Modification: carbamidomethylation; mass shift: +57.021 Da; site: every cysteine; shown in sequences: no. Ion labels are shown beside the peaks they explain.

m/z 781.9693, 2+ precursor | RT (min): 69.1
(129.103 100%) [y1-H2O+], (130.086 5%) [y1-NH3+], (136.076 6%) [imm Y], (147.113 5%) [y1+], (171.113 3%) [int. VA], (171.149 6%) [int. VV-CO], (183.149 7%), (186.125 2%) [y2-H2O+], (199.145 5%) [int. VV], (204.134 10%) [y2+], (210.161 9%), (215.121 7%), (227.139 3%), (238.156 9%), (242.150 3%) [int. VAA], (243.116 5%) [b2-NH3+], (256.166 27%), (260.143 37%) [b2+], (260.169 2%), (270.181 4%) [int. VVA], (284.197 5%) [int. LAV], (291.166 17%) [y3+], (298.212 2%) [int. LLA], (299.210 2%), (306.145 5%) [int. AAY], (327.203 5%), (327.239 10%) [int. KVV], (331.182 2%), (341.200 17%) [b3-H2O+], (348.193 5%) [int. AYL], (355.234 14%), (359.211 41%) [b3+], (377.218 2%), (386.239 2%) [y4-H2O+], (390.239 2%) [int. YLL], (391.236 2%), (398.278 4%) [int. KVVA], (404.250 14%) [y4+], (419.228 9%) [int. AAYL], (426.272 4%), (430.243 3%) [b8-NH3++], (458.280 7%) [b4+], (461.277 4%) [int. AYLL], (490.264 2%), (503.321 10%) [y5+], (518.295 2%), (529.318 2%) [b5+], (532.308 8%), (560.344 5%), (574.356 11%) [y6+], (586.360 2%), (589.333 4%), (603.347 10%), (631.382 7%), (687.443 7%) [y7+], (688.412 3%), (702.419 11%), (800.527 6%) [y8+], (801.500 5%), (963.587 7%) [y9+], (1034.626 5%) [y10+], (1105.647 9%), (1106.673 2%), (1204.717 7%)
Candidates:
1. MKVVAAYLLAVLSGK, probability 99%
Modified residues: none; Molecular formula: C73H127N17O18S; Mass error: -1.6 ppm; Backbone bonds with an ion: 13 of 14; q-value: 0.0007; Neutral mass: 1561.924 Da

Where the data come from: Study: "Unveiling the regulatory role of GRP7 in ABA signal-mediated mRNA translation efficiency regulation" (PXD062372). The sample was sourced from Arabidopsis thaliana. Anti-FLAG immunoprecipitation from three-day-old seedlings; elution in SDS buffer, Coomassie gel, in-gel DTT reduction, iodoacetamide alkylation, trypsin digestion, acetonitrile peptide extraction; nanoLC-MS/MS on Q Exactive. The sample: material: seedlings, 3 days old; strain: Col-0; genotype: pACTIN2::FLAG-eL18y transgenic; extract: anti-FLAG immunoprecipitate; method: in-gel digest, nanoLC-MS/MS Q Exactive. Proteins were subjected to digestion with trypsin. Fragmentation used: HCD.